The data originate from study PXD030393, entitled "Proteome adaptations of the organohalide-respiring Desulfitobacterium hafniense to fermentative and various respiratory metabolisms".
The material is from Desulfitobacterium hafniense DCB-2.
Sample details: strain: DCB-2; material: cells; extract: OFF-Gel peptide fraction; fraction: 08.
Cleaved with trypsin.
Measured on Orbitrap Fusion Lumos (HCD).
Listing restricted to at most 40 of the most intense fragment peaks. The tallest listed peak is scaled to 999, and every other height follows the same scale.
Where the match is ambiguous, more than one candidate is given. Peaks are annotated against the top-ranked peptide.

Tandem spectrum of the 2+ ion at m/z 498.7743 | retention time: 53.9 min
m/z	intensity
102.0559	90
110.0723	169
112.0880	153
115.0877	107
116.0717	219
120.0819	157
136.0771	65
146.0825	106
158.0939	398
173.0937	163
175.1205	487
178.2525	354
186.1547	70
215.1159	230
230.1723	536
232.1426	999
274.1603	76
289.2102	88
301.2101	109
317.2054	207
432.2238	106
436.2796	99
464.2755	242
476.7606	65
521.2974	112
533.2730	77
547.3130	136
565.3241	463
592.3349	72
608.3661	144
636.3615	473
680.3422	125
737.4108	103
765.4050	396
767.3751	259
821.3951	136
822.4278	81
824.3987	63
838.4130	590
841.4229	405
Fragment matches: 175.1205 -> y1+, 232.1426 -> y2+, 432.2238 -> y4+, 533.2730 -> y5+, 680.3422 -> y6+, 317.2054 -> b1+, 464.2755 -> b2+, 565.3241 -> b3+, 636.3615 -> b4+, 765.4050 -> b5+, 822.4278 -> b6+, 158.0939 -> y1-NH3+, 215.1159 -> y2-NH3+, 547.3130 -> b3-H2O+, 289.2102 -> a1+, 436.2796 -> a2+, 608.3661 -> a4+, 737.4108 -> a5+, 173.0937 -> int(TA), 102.0559 -> imm(E), 112.0880 -> imm(R-NH3), 120.0819 -> imm(F), 230.1723 -> intact tag
Plausible peptides: {"(tmt)-SFTAEGR": "99%"}
Elemental formula: C40[13C]4H70N11[15N]O14
Precursor mass error: +10.2 ppm
Explained intensity: 67%
Bonds covered: 6 of 6
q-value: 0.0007
Protein match: PSP1 domain protein (Dhaf_0062, B8FY26)
Organism: Desulfitobacterium hafniense
Precursor neutral mass: 995.534 Da
Cleavage: one end was not made by the enzyme